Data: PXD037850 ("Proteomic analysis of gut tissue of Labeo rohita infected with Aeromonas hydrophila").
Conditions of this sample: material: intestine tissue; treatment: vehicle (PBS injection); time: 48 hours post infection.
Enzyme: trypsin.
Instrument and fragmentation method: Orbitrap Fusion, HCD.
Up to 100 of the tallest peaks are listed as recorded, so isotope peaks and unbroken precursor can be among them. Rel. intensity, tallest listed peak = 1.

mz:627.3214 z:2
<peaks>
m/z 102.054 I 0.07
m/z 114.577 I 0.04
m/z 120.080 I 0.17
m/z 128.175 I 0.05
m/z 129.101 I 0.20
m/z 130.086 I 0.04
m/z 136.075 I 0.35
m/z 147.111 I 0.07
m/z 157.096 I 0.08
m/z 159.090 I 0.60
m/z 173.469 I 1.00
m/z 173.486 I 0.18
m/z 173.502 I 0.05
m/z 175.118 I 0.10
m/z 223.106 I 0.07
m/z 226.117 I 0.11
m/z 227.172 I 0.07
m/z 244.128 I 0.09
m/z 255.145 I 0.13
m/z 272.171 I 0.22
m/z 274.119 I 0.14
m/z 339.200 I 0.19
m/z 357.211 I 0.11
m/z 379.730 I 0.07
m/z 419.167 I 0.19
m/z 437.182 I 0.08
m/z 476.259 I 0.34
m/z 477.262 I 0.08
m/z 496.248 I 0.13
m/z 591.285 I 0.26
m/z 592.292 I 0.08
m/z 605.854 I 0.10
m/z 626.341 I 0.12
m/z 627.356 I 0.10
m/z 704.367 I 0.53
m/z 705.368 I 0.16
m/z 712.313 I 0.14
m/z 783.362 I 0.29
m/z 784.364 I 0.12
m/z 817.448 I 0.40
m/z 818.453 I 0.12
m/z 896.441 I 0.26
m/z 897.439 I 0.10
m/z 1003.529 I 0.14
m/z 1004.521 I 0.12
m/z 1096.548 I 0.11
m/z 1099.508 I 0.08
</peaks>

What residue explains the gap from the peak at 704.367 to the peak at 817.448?
The match is leucine or isoleucine (L/I): gap 113.081, residue mass 113.084.

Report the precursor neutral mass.
M = (m/z − 1.00728) × 2 = 1252.628 Da.

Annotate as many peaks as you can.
[(159.090, "immonium W"), (704.367, "y6"), (817.448, "y7"), (136.075, "immonium Y"), (476.259, "y4"), (591.285, "y5"), (272.171, "y2"), (419.167, "b3-H2O"), (120.080, "immonium F"), (705.368, "y6 isotope"), (1003.529, "y8"), (274.119, "internal SW"), (255.145, "y2-NH3"), (818.453, "y7 isotope"), (175.118, "y1"), (592.292, "y5 isotope"), (477.262, "y4 isotope"), (437.182, "b3"), (227.172, "internal LL"), (223.106, "a2")]

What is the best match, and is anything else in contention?
  YSWLLDGFPR 99%

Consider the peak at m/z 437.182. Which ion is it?
The signal at m/z 437.182 is annotated b3: the first 3 residues (YSW), charge 1+.

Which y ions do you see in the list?
y1, y2, y4, y5, y6, y7 and y8.